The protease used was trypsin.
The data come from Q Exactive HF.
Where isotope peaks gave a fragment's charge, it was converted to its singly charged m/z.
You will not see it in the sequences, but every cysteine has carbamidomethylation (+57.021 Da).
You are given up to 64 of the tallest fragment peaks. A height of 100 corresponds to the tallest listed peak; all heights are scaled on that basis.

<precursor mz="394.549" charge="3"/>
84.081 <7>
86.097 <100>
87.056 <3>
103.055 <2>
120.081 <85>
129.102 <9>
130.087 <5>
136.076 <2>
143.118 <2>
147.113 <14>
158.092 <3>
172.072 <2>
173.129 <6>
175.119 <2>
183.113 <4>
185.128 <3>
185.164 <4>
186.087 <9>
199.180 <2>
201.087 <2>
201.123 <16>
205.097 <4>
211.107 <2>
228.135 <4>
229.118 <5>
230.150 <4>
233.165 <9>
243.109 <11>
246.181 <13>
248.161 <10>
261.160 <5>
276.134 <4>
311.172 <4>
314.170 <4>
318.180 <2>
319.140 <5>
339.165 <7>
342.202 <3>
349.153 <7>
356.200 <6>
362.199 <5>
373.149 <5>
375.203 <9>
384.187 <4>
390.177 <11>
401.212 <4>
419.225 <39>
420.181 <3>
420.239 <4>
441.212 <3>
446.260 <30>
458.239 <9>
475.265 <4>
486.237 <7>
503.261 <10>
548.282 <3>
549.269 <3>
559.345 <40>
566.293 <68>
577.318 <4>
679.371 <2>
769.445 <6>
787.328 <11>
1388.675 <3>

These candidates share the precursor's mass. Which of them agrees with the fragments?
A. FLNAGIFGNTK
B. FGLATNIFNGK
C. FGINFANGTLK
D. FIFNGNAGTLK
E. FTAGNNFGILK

Answer: A, FLNAGIFGNTK. b and y ions matched in the spectrum: 8 for A, 3 for B, 3 for C, 2 for D and 1 for E.

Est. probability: 99%
Peak identities:
- 147.113: y1
- 248.161: y2
- 419.225: y4
- 566.293: y5
- 679.371: y6
- 261.160: b2
- 375.203: b3
- 503.261: b5
- 129.102: y1-H2O
- 130.087: y1-NH3
- 230.150: y2-H2O
- 401.212: y4-H2O
- 548.282: y5-H2O
- 549.269: y5-NH3
- 486.237: b5-NH3
- 233.165: a2
- 475.265: a5
- 158.092: internal NA-CO
- 172.072: internal GN
- 186.087: internal NA
- 205.097: internal FG
- 228.135: internal LN
- 243.109: internal NAG
- 318.180: internal GIF
- 319.140: internal FGN
- 84.081: immonium K-NH3
- 86.097: immonium L/I
- 87.056: immonium N
- 120.081: immonium F